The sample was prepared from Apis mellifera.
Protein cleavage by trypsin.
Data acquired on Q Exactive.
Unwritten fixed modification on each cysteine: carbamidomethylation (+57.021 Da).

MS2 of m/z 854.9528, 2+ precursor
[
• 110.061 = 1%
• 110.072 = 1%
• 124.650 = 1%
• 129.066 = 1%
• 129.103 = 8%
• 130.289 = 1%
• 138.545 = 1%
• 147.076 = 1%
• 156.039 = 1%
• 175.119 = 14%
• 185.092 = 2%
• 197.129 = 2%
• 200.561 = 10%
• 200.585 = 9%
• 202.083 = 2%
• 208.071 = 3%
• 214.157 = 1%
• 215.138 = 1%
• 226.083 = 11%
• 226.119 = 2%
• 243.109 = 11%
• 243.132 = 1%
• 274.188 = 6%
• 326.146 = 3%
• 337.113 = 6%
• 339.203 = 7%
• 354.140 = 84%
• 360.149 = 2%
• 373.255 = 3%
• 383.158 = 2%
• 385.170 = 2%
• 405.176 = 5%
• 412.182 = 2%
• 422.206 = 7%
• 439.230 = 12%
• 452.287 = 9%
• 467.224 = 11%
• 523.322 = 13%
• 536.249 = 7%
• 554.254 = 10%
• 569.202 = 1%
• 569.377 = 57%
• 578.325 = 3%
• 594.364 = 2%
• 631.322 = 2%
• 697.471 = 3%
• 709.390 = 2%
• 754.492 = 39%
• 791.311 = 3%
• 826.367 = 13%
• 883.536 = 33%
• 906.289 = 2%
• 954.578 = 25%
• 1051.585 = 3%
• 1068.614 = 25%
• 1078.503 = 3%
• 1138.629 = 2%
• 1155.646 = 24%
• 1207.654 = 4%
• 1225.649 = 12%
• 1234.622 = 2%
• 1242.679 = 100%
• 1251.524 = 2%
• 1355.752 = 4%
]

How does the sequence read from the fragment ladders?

At charge 2+, a precursor m/z of 854.9528 gives a neutral mass of 1707.891 Da.

With water plus a proton (19.018) as the starting point, the y ladder from the C-terminus reads:
y1 175.119: +156.101 = R
y2 274.188: +99.069 = V
y3 373.255: +99.067 = V
y5 569.377: +196.122 = a gap that could be P + V
y6 697.471: +128.094 = K
y7 754.492: +57.021 = G
y8 883.536: +129.044 = E
y9 954.578: +71.042 = A
y10 1068.614: +114.036 = N
y11 1155.646: +87.032 = S
y12 1242.679: +87.033 = S
y13 1355.752: +113.073 = L/I
MH+ exceeds the last y ion by 353.15, corresponding to a gap of unknown composition

From a start of one proton (1.007), the b ions read from the N-terminal end:
b ion 226.083: +225.076 = a gap of unknown composition
b ion 354.140: +128.057 = Q
b ion 467.224: +113.084 = L/I
b ion 554.254: +87.030 = S
b ion 826.367: +272.113 = a gap of unknown composition

Result: (225.076 Da)QLSSNAEGK(196.122 Da)VVR, incomplete where a mass is shown. Mass does not tell L from I, so L stands for either.

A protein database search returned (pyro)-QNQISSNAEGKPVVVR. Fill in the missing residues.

- (pyro)-QN: calculated 225.075, observed 225.076
- PV: calculated 196.121, observed 196.122
The peptide's calculated mass is 1707.890 Da.

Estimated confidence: 99%
Annotation: 175.12: y1 +R, 274.19: y2 +V, 373.26: y3 +V, 569.38: y5 +PV, 697.47: y6 +K, 754.49: y7 +G, 883.54: y8 +E, 954.58: y9 +A, 1068.61: y10 +N, 1155.65: y11 +S, 578.33: y11(2+), 1242.68: y12 +S, 1355.75: y13 +I, 226.08: b2 +(pyro)-QN, 354.14: b3 +Q, 467.22: b4 +I, 554.25: b5 +S, 826.37: b8 +SNA, 1051.59: y10-17, 1138.63: y11-17, 1225.65: y12-17, 208.07: b2-18, 337.11: b3-17, 536.25: b5-18, 326.15: a3, 439.23: a4, 197.13: internal PV, 202.08: internal SN, 243.11: internal NQ, 360.15: internal SSNA